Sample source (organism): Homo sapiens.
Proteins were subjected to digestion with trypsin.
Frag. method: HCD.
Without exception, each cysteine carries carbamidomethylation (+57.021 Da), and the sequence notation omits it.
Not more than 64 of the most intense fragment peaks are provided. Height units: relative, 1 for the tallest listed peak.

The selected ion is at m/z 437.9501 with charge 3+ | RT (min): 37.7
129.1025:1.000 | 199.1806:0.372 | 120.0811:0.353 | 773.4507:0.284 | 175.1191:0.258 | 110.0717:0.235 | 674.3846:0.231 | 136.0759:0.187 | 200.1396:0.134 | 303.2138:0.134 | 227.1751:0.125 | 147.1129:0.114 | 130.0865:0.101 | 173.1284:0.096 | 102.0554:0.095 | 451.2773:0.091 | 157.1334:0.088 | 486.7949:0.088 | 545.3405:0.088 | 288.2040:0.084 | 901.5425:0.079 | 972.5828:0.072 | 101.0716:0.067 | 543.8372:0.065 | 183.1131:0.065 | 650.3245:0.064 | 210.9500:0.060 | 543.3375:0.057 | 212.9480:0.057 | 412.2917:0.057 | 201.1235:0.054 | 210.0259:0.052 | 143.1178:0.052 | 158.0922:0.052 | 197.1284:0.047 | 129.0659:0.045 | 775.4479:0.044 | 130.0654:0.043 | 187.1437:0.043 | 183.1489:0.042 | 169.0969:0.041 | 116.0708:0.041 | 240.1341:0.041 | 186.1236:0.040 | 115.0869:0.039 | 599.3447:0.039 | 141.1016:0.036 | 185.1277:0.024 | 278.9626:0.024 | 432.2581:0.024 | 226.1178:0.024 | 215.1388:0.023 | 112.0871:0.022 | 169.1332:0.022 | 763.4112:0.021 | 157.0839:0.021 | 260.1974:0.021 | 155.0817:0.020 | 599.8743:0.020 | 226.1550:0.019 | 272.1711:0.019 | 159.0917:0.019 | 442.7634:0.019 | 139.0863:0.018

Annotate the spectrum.
102.0554: E immonium
112.0871: R-NH3 immonium
158.0922: y1-NH3
175.1191: y1
199.1806: a2
227.1751: b2
303.2138: y2
412.2917: int(LAKV)
432.2581: y3
442.7634: y7-NH3^2
451.2773: y7^2
486.7949: y8^2
543.3375: y9^2
543.8372: y9^2 13C
545.3405: y4
599.8743: y10^2
674.3846: y5
773.4507: y6
901.5425: y7
972.5828: y8

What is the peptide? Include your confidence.
ILLAKVELEKR
Match confidence: very strong
Alternative assignments: none in contention

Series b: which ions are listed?
b2.

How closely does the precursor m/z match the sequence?
Since the calculated m/z is 437.9501, the error works out to -0.1 ppm.